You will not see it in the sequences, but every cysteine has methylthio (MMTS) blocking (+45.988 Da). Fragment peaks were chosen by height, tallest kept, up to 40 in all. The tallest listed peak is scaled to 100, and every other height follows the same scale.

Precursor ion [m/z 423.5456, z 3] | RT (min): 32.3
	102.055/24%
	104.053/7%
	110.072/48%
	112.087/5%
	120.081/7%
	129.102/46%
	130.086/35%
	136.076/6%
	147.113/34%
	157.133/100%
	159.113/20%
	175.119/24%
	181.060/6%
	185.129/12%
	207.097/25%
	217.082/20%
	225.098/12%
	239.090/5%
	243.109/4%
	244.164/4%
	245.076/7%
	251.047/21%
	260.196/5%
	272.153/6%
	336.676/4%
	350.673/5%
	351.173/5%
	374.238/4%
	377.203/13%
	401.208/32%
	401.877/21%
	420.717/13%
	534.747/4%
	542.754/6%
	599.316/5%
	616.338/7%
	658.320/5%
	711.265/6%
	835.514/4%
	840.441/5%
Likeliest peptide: ALDESHNQNLK
Chance of being right: 99%
Chemical formula: C52H85N17O20
Calculated mass: 1267.6157 Da
Error: -0.6 ppm
Protein: Serine/threonine-protein kinase 10 (STK10, O94804)
Protein positions: 901-911
Neutral mass: 1267.615 Da
Residues whose order the peaks leave open: A1-L2, D3-E4, N7-Q8
Fragment matches:
	102.055/24% immonium E
	104.053/7% none
	110.072/48% immonium H
	112.087/5% none
	120.081/7% none
	129.102/46% y1-H2O
	130.086/35% y1-NH3
	136.076/6% none
	147.113/34% y1
	157.133/100% a2
	159.113/20% none
	175.119/24% none
	181.060/6% none
	185.129/12% b2
	207.097/25% none
	217.082/20% internal ES
	225.098/12% internal SH
	239.090/5% none
	243.109/4% internal NQ
	244.164/4% none
	245.076/7% internal DE
	251.047/21% none
	260.196/5% y2
	272.153/6% none
	336.676/4% none
	350.673/5% none
	351.173/5% none
	374.238/4% y3
	377.203/13% y6++
	401.208/32% none
	401.877/21% none
	420.717/13% y7++
	534.747/4% none
	542.754/6% y9++
	599.316/5% y5-NH3
	616.338/7% y5
	658.320/5% none
	711.265/6% none
	835.514/4% none
	840.441/5% y7

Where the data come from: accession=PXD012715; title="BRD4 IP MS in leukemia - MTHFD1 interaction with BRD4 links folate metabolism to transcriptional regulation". The biological source of the sample is Homo sapiens. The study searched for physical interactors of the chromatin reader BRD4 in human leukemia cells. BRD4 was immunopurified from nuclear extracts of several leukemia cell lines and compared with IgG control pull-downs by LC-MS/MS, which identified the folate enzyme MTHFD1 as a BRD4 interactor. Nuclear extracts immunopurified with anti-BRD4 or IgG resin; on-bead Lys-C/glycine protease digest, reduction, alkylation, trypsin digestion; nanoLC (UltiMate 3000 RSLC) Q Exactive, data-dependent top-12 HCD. Conditions of this sample: strain: MV4-11; material: nuclear extract of leukemia cells; treatment: anti-BRD4 pull-down; extract: BRD4 immunopurification, on-bead digest. The protein sample was treated with trypsin for digestion. Acquisition details: instrument Q Exactive, fragmentation HCD.